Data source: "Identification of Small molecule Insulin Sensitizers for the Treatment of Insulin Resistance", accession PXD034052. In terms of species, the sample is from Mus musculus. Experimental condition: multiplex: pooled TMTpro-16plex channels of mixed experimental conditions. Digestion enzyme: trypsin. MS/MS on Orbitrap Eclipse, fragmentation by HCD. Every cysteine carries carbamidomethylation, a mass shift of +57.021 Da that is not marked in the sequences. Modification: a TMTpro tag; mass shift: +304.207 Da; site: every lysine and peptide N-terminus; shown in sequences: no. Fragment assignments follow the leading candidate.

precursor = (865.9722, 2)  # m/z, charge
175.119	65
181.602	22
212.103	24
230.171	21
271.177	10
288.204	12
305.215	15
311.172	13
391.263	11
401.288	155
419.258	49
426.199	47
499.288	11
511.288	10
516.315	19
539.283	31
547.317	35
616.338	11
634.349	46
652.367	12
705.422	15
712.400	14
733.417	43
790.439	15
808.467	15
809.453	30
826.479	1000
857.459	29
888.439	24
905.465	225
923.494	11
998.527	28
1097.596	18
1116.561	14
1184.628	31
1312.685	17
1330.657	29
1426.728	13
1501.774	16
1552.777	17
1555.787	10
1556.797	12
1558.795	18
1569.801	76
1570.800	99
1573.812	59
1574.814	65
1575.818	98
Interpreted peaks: 175.119 y1 | 288.204 y2 | 401.288 y3 | 516.315 y4 | 826.479 y7 | 998.527 y9 | 1097.596 y10 | 1184.628 y11 | 1312.685 y12 | 419.258 b1 | 547.317 b2 | 634.349 b3 | 733.417 b4 | 790.439 b5 | 905.465 b6 | 1116.561 b8 | 1330.657 b10 | 271.177 y2-NH3 | 499.288 y4-NH3 | 712.400 y6-NH3 | 808.467 y7-H2O | 809.453 y7-NH3 | 923.494 y8-H2O | 616.338 b3-H2O | 888.439 b6-NH3 | 391.263 a1 | 705.422 a4 | 857.459 precursor-NH3++ | 212.103 int PN | 311.172 int PNV | 426.199 int DPNV | 539.283 int PNVDL | 652.367 int PNVDLI | 305.215 cleaved tag
Interpretation: NQSVGDPNVDLIR
Assignment confidence: firm
Formula: C67[13C]7H124N20[15N]2O25; Precursor error: +0.9 ppm; Explained intensity: 80%